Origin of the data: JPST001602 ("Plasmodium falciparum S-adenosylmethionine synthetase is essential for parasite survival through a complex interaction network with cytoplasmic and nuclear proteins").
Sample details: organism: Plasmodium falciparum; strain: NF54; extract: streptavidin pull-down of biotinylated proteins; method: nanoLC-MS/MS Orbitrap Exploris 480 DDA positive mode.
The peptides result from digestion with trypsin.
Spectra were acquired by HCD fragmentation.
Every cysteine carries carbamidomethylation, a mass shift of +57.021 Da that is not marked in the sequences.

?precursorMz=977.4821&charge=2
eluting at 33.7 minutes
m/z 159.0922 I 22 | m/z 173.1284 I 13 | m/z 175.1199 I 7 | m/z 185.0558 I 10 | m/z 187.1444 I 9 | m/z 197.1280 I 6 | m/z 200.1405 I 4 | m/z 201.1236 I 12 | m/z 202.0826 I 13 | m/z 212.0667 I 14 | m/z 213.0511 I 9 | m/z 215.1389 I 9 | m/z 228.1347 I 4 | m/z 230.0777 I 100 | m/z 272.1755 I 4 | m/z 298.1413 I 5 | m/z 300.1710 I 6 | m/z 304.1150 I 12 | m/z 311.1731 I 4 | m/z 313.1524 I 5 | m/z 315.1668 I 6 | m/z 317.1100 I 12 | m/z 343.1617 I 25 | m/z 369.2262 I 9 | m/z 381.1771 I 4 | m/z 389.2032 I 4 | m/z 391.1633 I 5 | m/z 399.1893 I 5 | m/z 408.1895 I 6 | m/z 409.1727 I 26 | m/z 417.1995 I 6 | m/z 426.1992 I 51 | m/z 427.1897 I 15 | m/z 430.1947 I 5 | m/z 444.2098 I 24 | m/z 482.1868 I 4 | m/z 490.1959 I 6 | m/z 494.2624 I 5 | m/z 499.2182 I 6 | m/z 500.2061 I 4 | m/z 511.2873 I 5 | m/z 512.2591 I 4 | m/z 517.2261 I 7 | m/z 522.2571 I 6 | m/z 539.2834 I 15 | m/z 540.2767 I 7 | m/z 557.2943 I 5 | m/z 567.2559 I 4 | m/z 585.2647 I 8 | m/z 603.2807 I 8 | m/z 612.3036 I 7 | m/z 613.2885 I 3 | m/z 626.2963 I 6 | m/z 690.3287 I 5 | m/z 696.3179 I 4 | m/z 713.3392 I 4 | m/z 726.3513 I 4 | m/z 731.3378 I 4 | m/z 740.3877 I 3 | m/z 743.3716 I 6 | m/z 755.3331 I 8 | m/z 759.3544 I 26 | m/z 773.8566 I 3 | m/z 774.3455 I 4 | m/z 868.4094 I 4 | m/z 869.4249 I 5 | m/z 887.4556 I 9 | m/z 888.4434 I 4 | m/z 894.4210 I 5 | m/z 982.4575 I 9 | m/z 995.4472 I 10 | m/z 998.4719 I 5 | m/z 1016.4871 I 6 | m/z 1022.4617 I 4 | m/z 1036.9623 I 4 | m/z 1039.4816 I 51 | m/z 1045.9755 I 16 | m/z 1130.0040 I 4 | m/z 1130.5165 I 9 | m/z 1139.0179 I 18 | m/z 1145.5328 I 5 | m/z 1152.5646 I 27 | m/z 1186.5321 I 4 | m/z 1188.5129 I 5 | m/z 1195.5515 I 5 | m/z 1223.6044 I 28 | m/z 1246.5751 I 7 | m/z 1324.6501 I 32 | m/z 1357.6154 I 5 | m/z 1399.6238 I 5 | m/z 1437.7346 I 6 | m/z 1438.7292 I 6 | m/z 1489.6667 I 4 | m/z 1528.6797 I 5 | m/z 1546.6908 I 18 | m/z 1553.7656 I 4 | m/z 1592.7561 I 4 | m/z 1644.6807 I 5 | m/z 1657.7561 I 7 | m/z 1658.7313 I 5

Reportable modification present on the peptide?
No modifications to list.

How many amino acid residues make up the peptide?
18 residues.

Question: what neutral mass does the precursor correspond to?
1952.950 Da; that is (m/z − 1.00728) times 2.

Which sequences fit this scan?
SISNDLTALGNLENSSYR - 98%

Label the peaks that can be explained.
173.13 a(2) | 175.12 y(1) | 201.12 b(2) | 315.17 internal-ISN | 317.11 internal-SND | 343.16 internal-NDL | 408.19 y(3)-NH3 | 430.19 internal-ISND | 444.21 internal-NDLT | 499.22 b(5)-H2O | 517.23 b(5) | 612.30 y(11)++ | 613.29 b(6)-NH3 | 626.30 y(5) | 755.33 y(6) | 868.41 y(7) | 982.46 y(8) | 1022.46 y(9)-NH3 | 1039.48 y(9) | 1152.56 y(10) | 1223.60 y(11) | 1324.65 y(12) | 1437.73 y(13) | 1438.73 y(13) iso1